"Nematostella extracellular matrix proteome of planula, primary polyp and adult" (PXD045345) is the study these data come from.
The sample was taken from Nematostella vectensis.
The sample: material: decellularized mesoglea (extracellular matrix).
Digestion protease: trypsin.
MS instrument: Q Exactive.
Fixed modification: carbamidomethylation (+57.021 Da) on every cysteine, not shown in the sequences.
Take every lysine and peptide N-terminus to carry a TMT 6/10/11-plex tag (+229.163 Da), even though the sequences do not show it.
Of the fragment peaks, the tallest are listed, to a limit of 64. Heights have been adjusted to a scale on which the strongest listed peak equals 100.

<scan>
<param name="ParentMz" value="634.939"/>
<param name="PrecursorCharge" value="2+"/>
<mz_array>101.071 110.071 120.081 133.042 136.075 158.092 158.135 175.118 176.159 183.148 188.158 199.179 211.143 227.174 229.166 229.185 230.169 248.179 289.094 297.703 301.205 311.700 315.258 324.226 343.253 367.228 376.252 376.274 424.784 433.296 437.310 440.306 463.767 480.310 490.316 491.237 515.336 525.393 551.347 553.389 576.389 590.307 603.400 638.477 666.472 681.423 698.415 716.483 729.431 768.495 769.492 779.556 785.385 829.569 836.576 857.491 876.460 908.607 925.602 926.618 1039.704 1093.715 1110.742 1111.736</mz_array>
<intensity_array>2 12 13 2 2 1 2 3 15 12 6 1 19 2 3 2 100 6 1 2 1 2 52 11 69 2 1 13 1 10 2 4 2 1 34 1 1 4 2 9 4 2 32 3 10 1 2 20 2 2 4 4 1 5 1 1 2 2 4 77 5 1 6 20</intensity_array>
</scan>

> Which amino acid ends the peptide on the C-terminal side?
Lysine [K].

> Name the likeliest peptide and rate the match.
LPIILGGK - secure

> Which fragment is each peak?
m/z 183.148: internal-PI-CO
m/z 199.179: internal-II-CO
m/z 211.143: internal-PI
m/z 227.174: internal-II
m/z 230.169: cleaved tag
m/z 315.258: a1
m/z 324.226: internal-PII
m/z 343.253: b1
m/z 376.274: y1
m/z 433.296: y2
m/z 437.310: internal-PIIL
m/z 440.306: b2
m/z 490.316: y3
m/z 525.393: a3
m/z 553.389: b3
m/z 603.400: y4
m/z 638.477: a4
m/z 666.472: b4
m/z 716.483: y5
m/z 779.556: b5
m/z 829.569: y6
m/z 836.576: b6
m/z 926.618: y7

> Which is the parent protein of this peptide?
Coactosin-like protein (NEMVEDRAFT_v1g199483, A7RMX1), residues 218 to 225.

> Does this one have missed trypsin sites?
There are none.